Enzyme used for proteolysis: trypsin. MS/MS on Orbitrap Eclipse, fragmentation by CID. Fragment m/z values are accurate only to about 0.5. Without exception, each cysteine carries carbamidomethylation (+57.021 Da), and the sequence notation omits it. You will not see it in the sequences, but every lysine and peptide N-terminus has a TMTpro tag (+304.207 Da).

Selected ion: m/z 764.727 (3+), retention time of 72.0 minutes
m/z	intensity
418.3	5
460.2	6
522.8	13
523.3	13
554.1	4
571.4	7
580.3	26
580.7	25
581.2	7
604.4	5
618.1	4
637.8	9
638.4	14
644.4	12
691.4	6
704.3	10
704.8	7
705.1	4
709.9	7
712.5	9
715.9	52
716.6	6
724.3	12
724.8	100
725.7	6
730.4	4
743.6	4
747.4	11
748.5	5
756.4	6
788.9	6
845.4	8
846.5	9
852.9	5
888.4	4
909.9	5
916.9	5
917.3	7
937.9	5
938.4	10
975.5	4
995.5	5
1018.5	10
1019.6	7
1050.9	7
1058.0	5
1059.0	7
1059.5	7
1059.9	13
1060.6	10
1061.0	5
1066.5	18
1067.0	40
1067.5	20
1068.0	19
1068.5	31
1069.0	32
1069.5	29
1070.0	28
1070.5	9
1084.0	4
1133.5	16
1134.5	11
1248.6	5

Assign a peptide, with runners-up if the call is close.
- LGELEGDDDRLGELTAER (confident, 99%)

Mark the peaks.
888.4 y8, 522.8 y9²⁺, 580.3 y10²⁺, 637.8 y11²⁺, 724.3 y13²⁺, 938.4 y17²⁺, 418.3 b1, 604.4 b3, 846.5 b5, 1018.5 b7, 1133.5 b8, 1248.6 b9, 1059.9 b17²⁺, 1019.6 b7 13C, 1134.5 b8 13C

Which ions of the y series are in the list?
y8, y9, y10, y11, y13 and y17.

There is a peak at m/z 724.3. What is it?
The identity of the m/z 724.3 peak is y13²⁺: the last 13 residues (GDDDRLGELTAER), charge 2+.

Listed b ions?
b1, b3, b5, b7, b8, b9 and b17.

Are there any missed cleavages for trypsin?
1 altogether: after R10.